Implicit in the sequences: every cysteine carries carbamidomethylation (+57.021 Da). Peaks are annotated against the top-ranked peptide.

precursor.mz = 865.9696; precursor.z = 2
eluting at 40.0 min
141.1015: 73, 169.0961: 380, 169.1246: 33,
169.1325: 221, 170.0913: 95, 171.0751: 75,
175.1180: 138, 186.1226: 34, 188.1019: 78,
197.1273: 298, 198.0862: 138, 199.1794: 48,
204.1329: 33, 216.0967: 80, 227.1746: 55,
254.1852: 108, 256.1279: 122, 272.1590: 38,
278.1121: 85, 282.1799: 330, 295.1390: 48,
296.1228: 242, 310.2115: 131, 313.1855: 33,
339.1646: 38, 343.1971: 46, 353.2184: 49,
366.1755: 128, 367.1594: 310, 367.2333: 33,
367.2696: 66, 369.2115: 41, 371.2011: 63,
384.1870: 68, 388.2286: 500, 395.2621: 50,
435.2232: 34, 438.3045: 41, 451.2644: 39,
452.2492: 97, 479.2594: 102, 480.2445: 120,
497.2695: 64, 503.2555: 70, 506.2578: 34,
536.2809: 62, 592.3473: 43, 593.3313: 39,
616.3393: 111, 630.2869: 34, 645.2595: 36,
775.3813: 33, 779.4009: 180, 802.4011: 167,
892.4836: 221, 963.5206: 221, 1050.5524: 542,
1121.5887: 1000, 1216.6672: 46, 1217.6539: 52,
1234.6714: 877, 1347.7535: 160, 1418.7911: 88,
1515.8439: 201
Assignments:
ion	m/z
int(PA-CO)	141.1015
int(PA)	169.0961
y1	175.1180
a2	188.1019
b2-H2O	198.0862
int(II-CO)	199.1794
b2	216.0967
int(II)	227.1746
int(SPA)	256.1279
int(IAS)	272.1590
int(PAI)	282.1799
b3-H2O	295.1390
b3-NH3	296.1228
int(IASA)	343.1971
b4-H2O	366.1755
b4-NH3	367.1594
int(SPAI)	369.2115
y3-NH3	371.2011
b4	384.1870
y3	388.2286
int(PAII)	395.2621
int(SALY)	435.2232
b5-H2O	479.2594
b5-NH3	480.2445
b5	497.2695
y4	503.2555
b6-H2O	592.3473
b6-NH3	593.3313
y5	616.3393
y6	779.4009
y7	892.4836
y8	963.5206
y9	1050.5524
y10	1121.5887
y11-H2O	1216.6672
y11-NH3	1217.6539
y11	1234.6714
y12	1347.7535
y13	1418.7911
y14	1515.8439
Shortlist:
#1 QSPAIIASALYIDNVR | 0.99
Chemical formula: C77H127N21O24 | Monoisotopic mass: 1729.9363 Da | Bond coverage: 13 of 15 | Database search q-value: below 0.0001 | Protein match: Anti-sigma regulatory factor, serine/threonine protein kinase (Fjoh_3134, A5FF68) | Protein positions: 309-324 | Precursor neutral mass: 1729.925 Da | Residues the ladder does not order: Q1-S2, N14-V15

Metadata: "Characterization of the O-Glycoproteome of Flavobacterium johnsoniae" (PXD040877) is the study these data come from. Species: Flavobacterium johnsoniae UW101. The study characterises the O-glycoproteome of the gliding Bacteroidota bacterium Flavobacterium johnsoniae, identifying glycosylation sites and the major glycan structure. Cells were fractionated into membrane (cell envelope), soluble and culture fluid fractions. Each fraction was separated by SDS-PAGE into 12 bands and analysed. Experimental condition: strain: UW101; material: soluble fraction; extract: SDS-PAGE gel bands, trypsin digest. Peptides were generated by digestion with trypsin. Note that the instrument was Orbitrap Fusion Lumos.